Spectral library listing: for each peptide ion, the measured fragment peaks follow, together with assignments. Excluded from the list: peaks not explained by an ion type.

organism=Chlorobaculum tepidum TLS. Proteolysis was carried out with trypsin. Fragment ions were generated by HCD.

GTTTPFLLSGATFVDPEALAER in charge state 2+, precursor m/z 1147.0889
217.133; 8 <PF-CO internal> | 242.112; 4 <b3-H2O> | 245.128; 17 <PF internal> | 343.161; 6 <b4-H2O> | 346.176; 4 <TPF internal> | 358.212; 17 <PFL internal> |
375.199; 4 <y3> | 411.224; 2 <PEAL internal> | 459.262; 2 <TPFL internal> | 471.298; 3 <PFLL internal> | 542.296; 3 <y5-NH3> | 559.321; 6 <y5> |
785.414; 100 <y7> | 900.437; 6 <y8> | 999.517; 5 <y9> | 1247.624; 8 <y11> | 1318.664; 3 <y12> | 1375.686; 15 <y13> |
1462.718; 26 <y14> | 1575.798; 19 <y15> | 1933.001; 7 <y18> | 1933.995; 8 <y18 isotope>
Certainty: 99%

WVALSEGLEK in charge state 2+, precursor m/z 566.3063
201.123; 2 <LS internal> | 243.134; 2 <LE internal> | 258.145; 8 <y2-H2O> | 258.160; 79 <a2> | 274.103; 5 <SEG internal> | 276.155; 7 <y2> |
286.155; 21 <b2> | 300.155; 2 <EGL internal> | 357.192; 8 <b3> | 387.186; 3 <LSEG internal> | 389.239; 4 <y3> | 446.261; 17 <y4> |
575.305; 7 <y5> | 644.325; 3 <y6-H2O> | 662.336; 31 <y6> | 775.419; 21 <y7> | 828.444; 3 <y8-H2O> | 846.456; 100 <y8> |
945.524; 27 <y9>
Certainty: 99%